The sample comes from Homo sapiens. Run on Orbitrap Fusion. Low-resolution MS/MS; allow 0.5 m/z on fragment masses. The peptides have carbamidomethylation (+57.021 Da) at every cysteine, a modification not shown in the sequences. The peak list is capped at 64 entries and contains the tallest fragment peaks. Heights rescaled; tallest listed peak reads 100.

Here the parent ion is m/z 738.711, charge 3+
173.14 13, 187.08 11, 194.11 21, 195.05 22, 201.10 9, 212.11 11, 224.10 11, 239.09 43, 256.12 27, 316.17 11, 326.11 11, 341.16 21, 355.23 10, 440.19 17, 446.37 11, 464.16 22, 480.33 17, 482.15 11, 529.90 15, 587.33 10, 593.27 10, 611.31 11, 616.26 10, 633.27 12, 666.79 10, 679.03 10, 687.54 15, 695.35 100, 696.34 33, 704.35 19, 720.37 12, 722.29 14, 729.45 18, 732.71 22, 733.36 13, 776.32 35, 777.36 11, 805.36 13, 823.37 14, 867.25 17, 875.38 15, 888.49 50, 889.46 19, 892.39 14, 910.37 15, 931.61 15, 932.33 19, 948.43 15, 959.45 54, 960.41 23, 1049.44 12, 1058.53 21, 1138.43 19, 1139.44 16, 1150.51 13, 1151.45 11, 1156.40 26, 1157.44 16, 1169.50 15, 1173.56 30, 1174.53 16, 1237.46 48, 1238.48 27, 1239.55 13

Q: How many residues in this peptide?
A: Residues: 20.

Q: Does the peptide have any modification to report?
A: Yes, it carries a heavy SILAC label on K3, a heavy SILAC label on K14 and a heavy SILAC label on K20.

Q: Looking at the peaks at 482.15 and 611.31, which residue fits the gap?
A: Gap 129.16: glutamate (E), residue mass 129.04.

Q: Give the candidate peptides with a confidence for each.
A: ESK[Label:13C(6)15N(2)]EEETSIDVAGK[Label:13C(6)15N(2)]PNEVTK[Label:13C(6)15N(2)] (almost certain, 99%)

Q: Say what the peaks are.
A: 239.09 is y2-NH3, 256.12 is y2, 355.23 is y3, 464.16 is b4-H2O, 480.33 is y9^2, 482.15 is b4, 529.90 is y10^2, 587.33 is y11^2, 593.27 is b5-H2O, 611.31 is b5, 687.54 is y13^2 or b19^3, 695.35 is y6, 696.34 is y6 M+1, 722.29 is b6-H2O, 732.71 is precursor-H2O^3, 823.37 is b7-H2O, 888.49 is y8, 889.46 is y8 M+1, 910.37 is b8-H2O, 931.61 is y17^2, 959.45 is y9, 960.41 is y9 M+1, 1058.53 is y10, 1138.43 is b10-H2O, 1139.44 is b10-H2O M+1, 1156.40 is b10, 1157.44 is b10 M+1, 1173.56 is y11, 1174.53 is y11 M+1, 1237.46 is b11-H2O, 1238.48 is b11-H2O M+1

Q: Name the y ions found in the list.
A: y2, y3, y6, y8, y9, y10, y11 and y17.

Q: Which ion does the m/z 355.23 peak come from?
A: m/z 355.23 corresponds to y3, i.e. the last 3 residues (VTK), charge 1+.